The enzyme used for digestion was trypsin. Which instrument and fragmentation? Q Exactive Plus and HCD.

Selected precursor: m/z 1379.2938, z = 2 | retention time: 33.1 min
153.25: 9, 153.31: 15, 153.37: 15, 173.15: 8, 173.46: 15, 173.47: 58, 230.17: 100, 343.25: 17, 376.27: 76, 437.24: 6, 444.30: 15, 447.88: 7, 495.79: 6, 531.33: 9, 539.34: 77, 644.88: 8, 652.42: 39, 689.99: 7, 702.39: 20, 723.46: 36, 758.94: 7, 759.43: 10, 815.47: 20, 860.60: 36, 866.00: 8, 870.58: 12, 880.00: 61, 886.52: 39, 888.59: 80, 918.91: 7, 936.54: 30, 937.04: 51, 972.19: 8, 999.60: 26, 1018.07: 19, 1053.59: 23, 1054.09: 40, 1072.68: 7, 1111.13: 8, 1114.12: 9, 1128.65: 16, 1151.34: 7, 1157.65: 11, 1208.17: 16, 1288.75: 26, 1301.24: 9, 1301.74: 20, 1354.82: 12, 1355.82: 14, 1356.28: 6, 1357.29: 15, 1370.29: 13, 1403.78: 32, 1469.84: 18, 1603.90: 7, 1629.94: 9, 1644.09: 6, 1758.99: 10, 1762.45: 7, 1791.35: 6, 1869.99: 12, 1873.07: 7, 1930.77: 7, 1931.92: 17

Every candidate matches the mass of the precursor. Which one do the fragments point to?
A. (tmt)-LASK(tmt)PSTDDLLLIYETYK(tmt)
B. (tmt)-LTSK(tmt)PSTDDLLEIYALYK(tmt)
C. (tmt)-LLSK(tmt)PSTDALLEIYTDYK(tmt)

Answer: B
Counting the matched b and y ions gives 4 for A, 29 for B and 4 for C.

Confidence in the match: 99%
Assigned peaks: [(230.17, "cleaved tag"), (343.25, "b1+"), (376.27, "y1+"), (444.30, "b2+"), (531.33, "b3+"), (539.34, "y2+"), (652.42, "y3+"), (702.39, "b9++"), (723.46, "y4+"), (758.94, "b10++"), (759.43, "b10++ 13C"), (815.47, "b11++"), (860.60, "a4+"), (870.58, "b4-H2O+"), (880.00, "b12++"), (886.52, "y5+"), (888.59, "b4+"), (936.54, "b13++"), (937.04, "b13++ 13C"), (999.60, "y6+"), (1018.07, "b14++"), (1053.59, "b15++"), (1054.09, "b15++ 13C"), (1072.68, "b6+"), (1114.12, "y15++"), (1128.65, "y7+"), (1157.65, "y16++"), (1208.17, "y17++"), (1288.75, "b8+"), (1354.82, "y9+"), (1355.82, "y9+ 13C"), (1370.29, "p-H2O++"), (1403.78, "b9+"), (1469.84, "y10+"), (1629.94, "b11+"), (1758.99, "b12+"), (1869.99, "y14+")]